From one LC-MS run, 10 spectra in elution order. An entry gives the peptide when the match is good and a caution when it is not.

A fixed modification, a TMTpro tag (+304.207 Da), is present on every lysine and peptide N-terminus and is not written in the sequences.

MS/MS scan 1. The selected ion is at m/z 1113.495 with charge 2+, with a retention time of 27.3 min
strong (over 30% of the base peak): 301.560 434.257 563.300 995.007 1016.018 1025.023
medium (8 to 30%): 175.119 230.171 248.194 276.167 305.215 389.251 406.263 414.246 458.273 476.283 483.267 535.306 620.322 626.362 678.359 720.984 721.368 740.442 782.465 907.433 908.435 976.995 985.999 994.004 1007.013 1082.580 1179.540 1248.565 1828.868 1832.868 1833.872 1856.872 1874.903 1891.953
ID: EEGTGESAGGS(ph)PARS(ph)LTR (0.95)
Fragment assignments:
175.119 y1
276.167 y2
305.215 whole tag
389.251 y3
406.263 a1
434.257 b1
458.273 y4-H3PO4
535.306 a2
563.300 b2
620.322 b3
721.368 b4
782.465 y7-H3PO4
907.433 b6
1179.540 b10
1248.565 b11-H3PO4

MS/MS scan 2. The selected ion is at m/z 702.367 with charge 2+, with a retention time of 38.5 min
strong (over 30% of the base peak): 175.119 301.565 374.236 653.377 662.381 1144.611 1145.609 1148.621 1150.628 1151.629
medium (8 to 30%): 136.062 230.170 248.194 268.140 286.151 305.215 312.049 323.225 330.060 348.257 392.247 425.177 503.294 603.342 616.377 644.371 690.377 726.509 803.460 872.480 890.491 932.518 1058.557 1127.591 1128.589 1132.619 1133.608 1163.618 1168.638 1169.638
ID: S(ph)TQSLSLQR (0.75) or STQS(ph)LSLQR (0.10) or ST(ph)QSLSLQR (0.10)
Localization is not certain.
Fragment assignments (best match):
175.119 y1
286.151 y2-NH3
305.215 whole tag
503.294 y4
603.342 b3-H3PO4
616.377 y5
653.377 precursor-H3PO4²⁺
690.377 b4-H3PO4
803.460 b5-H3PO4
890.491 b6-H3PO4
932.518 y8

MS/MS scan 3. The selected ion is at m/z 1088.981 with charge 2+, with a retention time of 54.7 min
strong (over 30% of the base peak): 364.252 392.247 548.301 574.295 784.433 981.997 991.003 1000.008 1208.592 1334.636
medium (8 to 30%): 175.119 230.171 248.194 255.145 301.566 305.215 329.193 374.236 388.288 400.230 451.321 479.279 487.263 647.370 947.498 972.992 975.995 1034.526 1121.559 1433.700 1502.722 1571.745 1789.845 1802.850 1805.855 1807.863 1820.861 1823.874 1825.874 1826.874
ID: SSS(ph)VGS(ph)SSSYPISSAGPR (0.90) or SSS(ph)VGSS(ph)SSYPISSAGPR (0.05)
Localization is not certain.
Fragment assignments (best match):
175.119 y1
255.145 y2-NH3
305.215 whole tag
329.193 y3
364.252 a1
392.247 b1
400.230 y4
479.279 b2
487.263 y5
548.301 b3-H3PO4
574.295 y6
647.370 b4-H3PO4
784.433 y8
947.498 y9
1034.526 y10
1121.559 y11
1208.592 y12
1334.636 y14-H3PO4
1433.700 y15-H3PO4

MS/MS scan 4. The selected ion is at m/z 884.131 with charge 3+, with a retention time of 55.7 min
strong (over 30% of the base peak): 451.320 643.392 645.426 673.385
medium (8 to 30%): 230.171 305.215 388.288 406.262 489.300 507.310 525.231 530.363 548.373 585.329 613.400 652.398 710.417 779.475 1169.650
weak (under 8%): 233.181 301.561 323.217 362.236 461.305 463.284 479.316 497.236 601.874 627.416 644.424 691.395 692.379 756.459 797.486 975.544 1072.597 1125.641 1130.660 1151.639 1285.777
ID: TTPS(ph)PKT(ph)PPGSGEPPK (0.98)
Fragment assignments:
305.215 whole tag
323.217 y3²⁺
406.262 b1
451.320 y1
479.316 a2
489.300 b2-H2O
507.310 b2
525.231 internal PPGSGE
530.363 y2-H2O
548.373 y2
585.329 y9²⁺
601.874 b6-H3PO4²⁺
627.416 y3-H2O
645.426 y3
673.385 b4-H3PO4
692.379 b7-H3PO4²⁺
756.459 y4-H2O
975.544 y7
1072.597 y8
1151.639 y9-H2O
1169.650 y9

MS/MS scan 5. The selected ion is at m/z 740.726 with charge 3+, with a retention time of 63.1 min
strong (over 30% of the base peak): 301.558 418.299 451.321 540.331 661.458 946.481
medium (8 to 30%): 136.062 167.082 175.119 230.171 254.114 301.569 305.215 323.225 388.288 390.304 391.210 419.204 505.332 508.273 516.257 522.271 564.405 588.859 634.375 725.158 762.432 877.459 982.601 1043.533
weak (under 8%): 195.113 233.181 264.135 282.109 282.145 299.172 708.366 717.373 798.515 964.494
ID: LSEQDS(ph)PPPSHPLK (0.99)
Fragment assignments:
195.113 internal PP
264.135 internal PPS-H2O
282.145 internal PPS
305.215 whole tag
390.304 a1
418.299 b1
419.204 internal PPSH
451.321 y1
505.332 b2
516.257 internal PPPSH
540.331 y7²⁺
564.405 y2
588.859 y8²⁺
634.375 b3
661.458 y3
762.432 b4
798.515 y4
877.459 b5
946.481 b6-H3PO4
982.601 y6
1043.533 b7-H3PO4

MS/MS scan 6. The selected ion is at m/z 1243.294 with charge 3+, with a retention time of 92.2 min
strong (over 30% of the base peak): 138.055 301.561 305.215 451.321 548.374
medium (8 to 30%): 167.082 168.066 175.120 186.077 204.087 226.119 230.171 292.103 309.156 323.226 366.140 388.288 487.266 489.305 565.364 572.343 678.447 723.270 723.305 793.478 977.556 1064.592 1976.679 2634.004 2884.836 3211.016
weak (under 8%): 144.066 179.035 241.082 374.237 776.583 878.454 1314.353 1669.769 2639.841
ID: SAQGTES(ph)GKDSEQENGLGSLSPSDLNK (0.30) or SAQGTESGKDSEQENGLGS(ph)LSPSDLNK (0.30) or SAQGTESGKDS(ph)EQENGLGSLSPSDLNK (0.20)
Localization is not certain.
Fragment assignments (best match):
305.215 whole tag
451.321 y1
565.364 y2
678.447 y3
793.478 y4
878.454 b6
977.556 y6
1064.592 y7

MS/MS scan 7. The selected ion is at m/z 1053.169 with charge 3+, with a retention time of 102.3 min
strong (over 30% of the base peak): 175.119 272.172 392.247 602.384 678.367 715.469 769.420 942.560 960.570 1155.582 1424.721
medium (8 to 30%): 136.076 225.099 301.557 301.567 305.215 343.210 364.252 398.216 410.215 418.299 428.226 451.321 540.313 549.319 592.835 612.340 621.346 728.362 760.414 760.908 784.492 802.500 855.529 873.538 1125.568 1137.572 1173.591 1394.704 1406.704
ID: SPLLSASHSGNVT(ph)PTAPPYLQESS(ph)PR (0.80) or SPLLSASHSGNVT(ph)PTAPPYLQES(ph)SPR (0.20)
Localization is not certain.
Fragment assignments (best match):
136.076 imm Y
175.119 y1
225.099 internal SH
272.172 y2
305.215 whole tag
364.252 a1
392.247 b1
428.226 y4-H3PO4
540.313 b8-H2O²⁺
549.319 b8²⁺
592.835 b9²⁺
602.384 b3
612.340 b10-H2O²⁺
621.346 b10²⁺
678.367 b11²⁺
715.469 b4
728.362 internal PPYLQE
769.420 b13-H3PO4²⁺
784.492 b5-H2O
802.500 b5
855.529 b6-H2O
873.538 b6
942.560 b7-H2O
960.570 b7
1155.582 y10-H3PO4
1424.721 y13-H3PO4

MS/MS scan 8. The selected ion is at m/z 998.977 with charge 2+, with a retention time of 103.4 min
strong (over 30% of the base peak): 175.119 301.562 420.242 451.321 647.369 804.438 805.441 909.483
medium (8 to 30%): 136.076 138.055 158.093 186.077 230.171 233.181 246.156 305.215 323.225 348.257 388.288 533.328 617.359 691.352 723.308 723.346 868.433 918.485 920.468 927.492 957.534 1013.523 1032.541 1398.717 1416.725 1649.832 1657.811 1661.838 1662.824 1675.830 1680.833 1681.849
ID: DLNS(ph)SIDLQSFM(ox)AR (0.55) or DLNSS(ph)IDLQSFM(ox)AR (0.30)
Localization is not certain.
Fragment assignments (best match):
158.093 y1-NH3
175.119 y1
246.156 y2
305.215 whole tag
420.242 b1
533.328 b2
647.369 b3
691.352 y6-CH4SO
804.438 y7-CH4SO
868.433 y7

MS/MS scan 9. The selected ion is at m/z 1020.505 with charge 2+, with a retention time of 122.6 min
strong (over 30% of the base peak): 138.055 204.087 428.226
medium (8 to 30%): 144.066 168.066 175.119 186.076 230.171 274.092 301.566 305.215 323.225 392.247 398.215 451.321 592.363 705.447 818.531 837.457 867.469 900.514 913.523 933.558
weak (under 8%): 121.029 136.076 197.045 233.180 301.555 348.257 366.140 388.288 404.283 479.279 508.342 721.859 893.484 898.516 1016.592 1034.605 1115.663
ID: SSLLLDTVTS(ph)IPS(ph)SR (0.25) or SSLLLDTVT(ph)SIPS(ph)SR (0.25) or SSLLLDTVTS(ph)IPSS(ph)R (0.15) or SSLLLDTVT(ph)SIPSS(ph)R (0.15)
Localization is not certain.
Fragment assignments (best match):
175.119 y1
305.215 whole tag
392.247 b1
428.226 y4-H3PO4
479.279 b2
592.363 b3
705.447 b4
818.531 b5
933.558 b6
1016.592 b7-H2O
1034.605 b7
1115.663 b8-H2O

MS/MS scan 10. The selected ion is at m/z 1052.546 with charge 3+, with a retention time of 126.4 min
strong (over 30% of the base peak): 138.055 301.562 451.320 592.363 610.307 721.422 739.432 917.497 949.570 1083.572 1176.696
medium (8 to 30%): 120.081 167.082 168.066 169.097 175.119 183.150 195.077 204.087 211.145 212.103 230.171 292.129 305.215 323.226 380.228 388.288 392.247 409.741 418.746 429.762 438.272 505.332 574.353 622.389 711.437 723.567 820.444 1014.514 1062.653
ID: SLSFPILNPALSQSSQPS(ph)PPLPGSHGR (0.90)
Fragment assignments:
120.081 imm F
169.097 internal PA
175.119 y1
183.150 internal PI-CO
211.145 internal PI
212.103 internal NP
305.215 whole tag
392.247 b1
438.272 internal PILN
505.332 b2
574.353 b3-H2O
592.363 b3
610.307 y6
711.437 a4
721.422 b4-H2O
739.432 b4
820.444 y8
917.497 y9
949.570 b6
1062.653 b7
1083.572 y11-H3PO4
1176.696 b8

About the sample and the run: Sample species: Mus musculus. Sample details: material: brain. The proteins were cleaved with trypsin. For these measurements the instrument was Q Exactive HF and fragmentation was done by HCD.